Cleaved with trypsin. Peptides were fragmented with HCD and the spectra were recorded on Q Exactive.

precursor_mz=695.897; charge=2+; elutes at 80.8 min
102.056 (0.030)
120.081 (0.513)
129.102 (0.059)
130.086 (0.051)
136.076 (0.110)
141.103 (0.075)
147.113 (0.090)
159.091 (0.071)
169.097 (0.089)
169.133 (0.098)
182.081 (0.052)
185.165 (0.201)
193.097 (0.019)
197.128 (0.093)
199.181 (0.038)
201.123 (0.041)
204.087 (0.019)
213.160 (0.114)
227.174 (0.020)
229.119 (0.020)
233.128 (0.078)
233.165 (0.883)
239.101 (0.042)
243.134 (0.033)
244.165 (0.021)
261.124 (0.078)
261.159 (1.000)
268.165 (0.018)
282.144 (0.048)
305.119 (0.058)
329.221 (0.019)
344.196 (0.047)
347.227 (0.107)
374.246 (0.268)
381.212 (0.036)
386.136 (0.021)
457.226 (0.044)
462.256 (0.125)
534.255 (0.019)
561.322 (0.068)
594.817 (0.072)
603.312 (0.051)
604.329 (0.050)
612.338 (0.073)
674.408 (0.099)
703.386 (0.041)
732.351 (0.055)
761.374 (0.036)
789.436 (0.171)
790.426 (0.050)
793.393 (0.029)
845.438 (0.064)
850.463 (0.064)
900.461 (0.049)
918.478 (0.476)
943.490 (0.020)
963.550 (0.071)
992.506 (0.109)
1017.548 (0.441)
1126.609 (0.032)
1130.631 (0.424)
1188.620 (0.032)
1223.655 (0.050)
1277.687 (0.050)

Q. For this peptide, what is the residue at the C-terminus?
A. The residue is lysine (K).

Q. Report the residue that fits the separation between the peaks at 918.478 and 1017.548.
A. The observed gap, 99.070, agrees with the residue mass of valine (V), 99.068.

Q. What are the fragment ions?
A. 147.113 = y1 +K, 347.227 = y3 +SI, 462.256 = y4 +D, 561.322 = y5 +V, 674.408 = y6 +L, 789.436 = y7 +D, 918.478 = y8 +E, 1017.548 = y9 +V, 1130.631 = y10 +L, 1277.687 = y11 +F, 261.159 = b2 +LF, 374.246 = b3 +L, 129.102 = y1-H2O, 130.086 = y1-NH3, 329.221 = y3-H2O, 900.461 = y8-H2O, 233.165 = a2, 185.165 = int LV-CO, 201.123 = int SI, 213.160 = int LV, 229.119 = int VE, 457.226 = int LVED, 102.056 = immonium E, 120.081 = immonium F

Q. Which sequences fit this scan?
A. LFLVEDLVDSIK
ID confidence: confident